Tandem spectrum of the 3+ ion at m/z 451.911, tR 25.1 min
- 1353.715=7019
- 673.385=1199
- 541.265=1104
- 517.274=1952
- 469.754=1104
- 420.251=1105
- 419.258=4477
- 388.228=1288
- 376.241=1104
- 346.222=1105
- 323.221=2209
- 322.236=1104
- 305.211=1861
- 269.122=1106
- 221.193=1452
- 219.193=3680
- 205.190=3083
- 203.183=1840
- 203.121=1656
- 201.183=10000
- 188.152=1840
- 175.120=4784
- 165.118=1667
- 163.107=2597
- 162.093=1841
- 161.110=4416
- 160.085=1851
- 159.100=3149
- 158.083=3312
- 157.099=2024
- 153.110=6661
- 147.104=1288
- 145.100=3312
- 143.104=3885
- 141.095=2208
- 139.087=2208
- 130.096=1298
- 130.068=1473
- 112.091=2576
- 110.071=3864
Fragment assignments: y1+ (175.120), b1+ (419.258), y4+ (517.274), y3+ (388.228), y5+ (673.385)
Matches:
1) (itraq8)-NFDRENVR (90%)
PTMs: an iTRAQ 8-plex tag on the N-terminus
Theoretical neutral mass: 1352.7104 Da
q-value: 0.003
Protein: Eukaryotic translation initiation factor 5B (EIF5B, O60841)
Position in protein: 687-694
Order not shown by the fragments: F2-D3, N6-V7

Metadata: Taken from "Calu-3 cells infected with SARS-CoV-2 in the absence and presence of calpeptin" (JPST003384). Material from Homo sapiens was analysed. The sample: strain: Calu-3; material: cells. Proteolytic enzyme: trypsin. What were the spectra measured on? TripleTOF 5600.